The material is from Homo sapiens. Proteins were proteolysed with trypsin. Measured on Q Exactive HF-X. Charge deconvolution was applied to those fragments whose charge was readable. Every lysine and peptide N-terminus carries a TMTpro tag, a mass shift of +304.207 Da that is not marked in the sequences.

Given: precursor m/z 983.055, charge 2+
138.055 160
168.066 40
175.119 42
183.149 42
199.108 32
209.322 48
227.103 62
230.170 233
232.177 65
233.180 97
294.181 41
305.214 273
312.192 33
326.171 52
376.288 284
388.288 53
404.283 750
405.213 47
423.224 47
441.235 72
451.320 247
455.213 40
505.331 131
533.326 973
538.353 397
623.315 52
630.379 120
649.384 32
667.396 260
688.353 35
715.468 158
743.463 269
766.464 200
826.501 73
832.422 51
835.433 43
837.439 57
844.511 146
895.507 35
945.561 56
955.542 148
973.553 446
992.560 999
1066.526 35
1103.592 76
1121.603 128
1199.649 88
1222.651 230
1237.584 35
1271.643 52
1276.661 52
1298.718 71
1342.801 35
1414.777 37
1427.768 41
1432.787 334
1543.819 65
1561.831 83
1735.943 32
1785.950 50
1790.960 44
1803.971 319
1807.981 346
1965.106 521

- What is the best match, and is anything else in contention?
  VEPITEPEVESK [99%]

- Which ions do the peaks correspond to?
    199.108 internal EP-CO
  227.103 internal EP
  294.181 internal PIT-H2O
  305.214 intact tag
  312.192 internal PIT
  326.171 internal PEV
  376.288 a1
  404.283 b1
  441.235 internal EPIT
  451.320 y1
  455.213 internal EPEV
  505.331 a2
  533.326 b2
  538.353 y2
  630.379 b3
  649.384 y3-H2O
  667.396 y3
  715.468 a4
  743.463 b4
  766.464 y4
  826.501 b5-H2O
  844.511 b5
  895.507 y5
  945.561 a6
  955.542 b6-H2O
  973.553 b6
  992.560 y6
  1103.592 y7-H2O
  1121.603 y7
  1199.649 b8
  1222.651 y8
  1298.718 b9
  1414.777 y10-H2O
  1427.768 b10
  1432.787 y10
  1543.819 y11-H2O
  1561.831 y11
  1965.106 precursor